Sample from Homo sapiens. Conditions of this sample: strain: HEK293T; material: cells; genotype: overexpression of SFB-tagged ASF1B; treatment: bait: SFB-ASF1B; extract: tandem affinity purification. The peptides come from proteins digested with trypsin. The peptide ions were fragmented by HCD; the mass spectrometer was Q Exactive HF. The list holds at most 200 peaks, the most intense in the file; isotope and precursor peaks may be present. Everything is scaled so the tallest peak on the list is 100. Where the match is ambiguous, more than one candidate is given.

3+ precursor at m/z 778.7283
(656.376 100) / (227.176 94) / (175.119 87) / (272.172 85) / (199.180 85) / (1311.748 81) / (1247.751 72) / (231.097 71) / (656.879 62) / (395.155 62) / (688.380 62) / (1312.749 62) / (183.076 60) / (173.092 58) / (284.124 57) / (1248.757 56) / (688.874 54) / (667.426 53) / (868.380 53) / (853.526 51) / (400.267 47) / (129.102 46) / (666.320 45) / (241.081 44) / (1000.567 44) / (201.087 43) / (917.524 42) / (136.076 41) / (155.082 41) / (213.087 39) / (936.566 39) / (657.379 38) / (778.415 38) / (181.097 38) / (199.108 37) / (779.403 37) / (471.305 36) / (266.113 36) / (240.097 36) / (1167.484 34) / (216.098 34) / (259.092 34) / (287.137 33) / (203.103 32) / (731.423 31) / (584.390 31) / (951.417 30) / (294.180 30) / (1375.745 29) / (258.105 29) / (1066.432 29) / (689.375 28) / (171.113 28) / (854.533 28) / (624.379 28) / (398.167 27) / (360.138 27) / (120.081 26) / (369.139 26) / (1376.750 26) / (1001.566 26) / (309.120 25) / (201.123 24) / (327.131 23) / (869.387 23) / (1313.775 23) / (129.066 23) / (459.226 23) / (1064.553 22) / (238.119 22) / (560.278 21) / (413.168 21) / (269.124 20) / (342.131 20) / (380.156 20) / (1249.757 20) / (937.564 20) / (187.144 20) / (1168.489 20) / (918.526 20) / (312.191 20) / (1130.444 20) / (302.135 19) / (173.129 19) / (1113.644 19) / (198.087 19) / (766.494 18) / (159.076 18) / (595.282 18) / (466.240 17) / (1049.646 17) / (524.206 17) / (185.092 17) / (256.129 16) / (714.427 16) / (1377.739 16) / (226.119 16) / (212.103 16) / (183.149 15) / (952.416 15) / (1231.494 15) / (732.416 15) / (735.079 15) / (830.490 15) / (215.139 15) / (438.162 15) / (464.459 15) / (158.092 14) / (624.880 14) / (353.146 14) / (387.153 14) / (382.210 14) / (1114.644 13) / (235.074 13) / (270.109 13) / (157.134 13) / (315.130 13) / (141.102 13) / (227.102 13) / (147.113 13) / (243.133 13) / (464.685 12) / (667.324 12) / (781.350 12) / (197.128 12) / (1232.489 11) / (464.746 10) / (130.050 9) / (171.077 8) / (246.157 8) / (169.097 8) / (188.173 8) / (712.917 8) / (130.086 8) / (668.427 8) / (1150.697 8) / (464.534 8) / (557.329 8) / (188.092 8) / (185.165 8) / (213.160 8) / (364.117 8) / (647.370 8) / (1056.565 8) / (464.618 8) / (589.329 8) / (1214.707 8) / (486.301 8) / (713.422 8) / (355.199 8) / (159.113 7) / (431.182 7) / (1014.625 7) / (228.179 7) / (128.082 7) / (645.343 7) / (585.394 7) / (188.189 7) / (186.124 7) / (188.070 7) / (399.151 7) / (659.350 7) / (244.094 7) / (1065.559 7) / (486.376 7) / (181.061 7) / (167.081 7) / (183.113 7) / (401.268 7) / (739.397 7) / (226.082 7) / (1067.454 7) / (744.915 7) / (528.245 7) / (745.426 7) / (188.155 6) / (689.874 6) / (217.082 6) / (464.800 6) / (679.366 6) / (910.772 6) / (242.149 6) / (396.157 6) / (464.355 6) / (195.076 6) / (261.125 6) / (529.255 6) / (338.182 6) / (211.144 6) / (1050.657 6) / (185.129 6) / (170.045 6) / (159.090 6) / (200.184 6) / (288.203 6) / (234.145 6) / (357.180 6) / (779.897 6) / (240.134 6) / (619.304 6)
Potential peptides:
1) EATEEQSALPTLM(ox)SVM(ox)LAKPR (confidence 99%)
Modified residues: oxidation on M13 and oxidation on M16
Elemental formula: C98H168N26O35S2
Precursor error: +1.0 ppm
Matched intensity: 38%
Measured neutral mass: 2333.163 Da
Stretches of unproven order: E1-A2, E5-A8, P10-T11
Matched peaks: 158.092 is y1-17; 173.092 is a2; 175.119 is y1; 183.076 is b2-18; 201.087 is b2; 269.124 is internal QSA-18; 272.172 is y2; 284.124 is b3-18; 287.137 is internal QSA; 294.180 is internal LPT-18; 302.135 is b3; 312.191 is internal LPT; 342.131 is internal TEE-18; 360.138 is internal TEE; 369.139 is internal EEQ-18; 387.153 is internal EEQ; 400.267 is y3; 401.268 is y3 iso1; 413.168 is b4-18; 431.182 is b4; 459.226 is internal PTLM(ox); 471.305 is y4; 557.329 is y10-64(2+); 584.390 is y5; 585.394 is y5 iso1; 589.329 is y10(2+); 656.376 is y12-64(2+); 656.879 is y12-64(2+) iso1; 657.379 is y12-64(2+) iso2; 667.426 is y6-64; 668.427 is y6-64 iso1; 679.366 is y12-18(2+); 688.380 is y12(2+); 712.917 is y13-64(2+); 713.422 is y13-64(2+) iso1; 731.423 is y6; 744.915 is y13(2+); 766.494 is y7-64; 830.490 is y7; 853.526 is y8-64; 854.533 is y8-64 iso1; 917.524 is y8; 918.526 is y8 iso1; 1000.567 is y9-64; 1001.566 is y9-64 iso1; 1064.553 is y9; 1065.559 is y9 iso1; 1113.644 is y10-64; 1114.644 is y10-64 iso1; 1311.748 is y12-64; 1312.749 is y12-64 iso1; 1375.745 is y12; 1376.750 is y12 iso1